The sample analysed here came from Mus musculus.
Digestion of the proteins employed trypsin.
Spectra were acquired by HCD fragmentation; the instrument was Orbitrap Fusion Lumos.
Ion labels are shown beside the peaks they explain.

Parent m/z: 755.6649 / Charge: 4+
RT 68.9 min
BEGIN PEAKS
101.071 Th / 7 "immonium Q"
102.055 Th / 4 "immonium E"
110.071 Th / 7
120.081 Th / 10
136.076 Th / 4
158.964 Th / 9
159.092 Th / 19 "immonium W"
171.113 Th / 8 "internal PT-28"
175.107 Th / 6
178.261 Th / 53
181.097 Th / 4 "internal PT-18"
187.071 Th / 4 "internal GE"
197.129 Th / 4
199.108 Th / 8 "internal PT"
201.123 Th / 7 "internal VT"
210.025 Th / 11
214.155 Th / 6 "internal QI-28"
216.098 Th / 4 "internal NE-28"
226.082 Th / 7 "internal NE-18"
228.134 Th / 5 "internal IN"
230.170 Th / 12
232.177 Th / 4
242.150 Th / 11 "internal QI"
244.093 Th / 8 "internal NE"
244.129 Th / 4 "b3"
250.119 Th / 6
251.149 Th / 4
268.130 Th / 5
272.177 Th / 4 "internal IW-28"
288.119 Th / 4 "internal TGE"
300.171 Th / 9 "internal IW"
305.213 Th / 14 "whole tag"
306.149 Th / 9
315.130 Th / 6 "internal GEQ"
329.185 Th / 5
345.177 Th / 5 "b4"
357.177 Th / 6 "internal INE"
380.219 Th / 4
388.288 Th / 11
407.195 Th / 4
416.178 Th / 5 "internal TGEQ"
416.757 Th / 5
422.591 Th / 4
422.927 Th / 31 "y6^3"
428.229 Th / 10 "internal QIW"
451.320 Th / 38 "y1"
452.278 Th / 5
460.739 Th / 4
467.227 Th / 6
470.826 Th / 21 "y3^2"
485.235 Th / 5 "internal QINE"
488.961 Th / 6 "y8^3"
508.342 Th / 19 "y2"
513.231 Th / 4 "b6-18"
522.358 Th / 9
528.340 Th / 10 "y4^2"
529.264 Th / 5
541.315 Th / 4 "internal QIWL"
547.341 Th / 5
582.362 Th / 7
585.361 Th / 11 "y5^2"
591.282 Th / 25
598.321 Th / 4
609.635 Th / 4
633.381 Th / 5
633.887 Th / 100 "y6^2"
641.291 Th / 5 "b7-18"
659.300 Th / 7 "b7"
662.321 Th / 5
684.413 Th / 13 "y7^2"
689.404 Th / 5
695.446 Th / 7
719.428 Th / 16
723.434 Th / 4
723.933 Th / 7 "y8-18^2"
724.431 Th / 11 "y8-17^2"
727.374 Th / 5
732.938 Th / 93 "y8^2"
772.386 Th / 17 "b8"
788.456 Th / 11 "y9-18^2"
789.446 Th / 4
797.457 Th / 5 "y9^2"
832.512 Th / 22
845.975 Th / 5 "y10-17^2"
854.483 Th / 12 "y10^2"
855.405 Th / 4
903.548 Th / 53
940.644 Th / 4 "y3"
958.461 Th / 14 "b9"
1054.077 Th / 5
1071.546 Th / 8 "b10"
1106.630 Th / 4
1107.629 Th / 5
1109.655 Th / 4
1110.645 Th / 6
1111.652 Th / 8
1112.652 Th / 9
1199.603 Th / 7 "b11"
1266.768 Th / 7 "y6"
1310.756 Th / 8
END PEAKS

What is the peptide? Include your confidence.
SGVTGEQIWLQINEPTPNDK[TMTpro]GK[TMTpro]
Match confidence: high, 99%

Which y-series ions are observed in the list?
y1, y2, y3, y4, y5, y6, y7, y8, y9 and y10.

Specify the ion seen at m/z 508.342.
mz=508.342; ion=y2; description=the last 2 residues (GK), charge 1+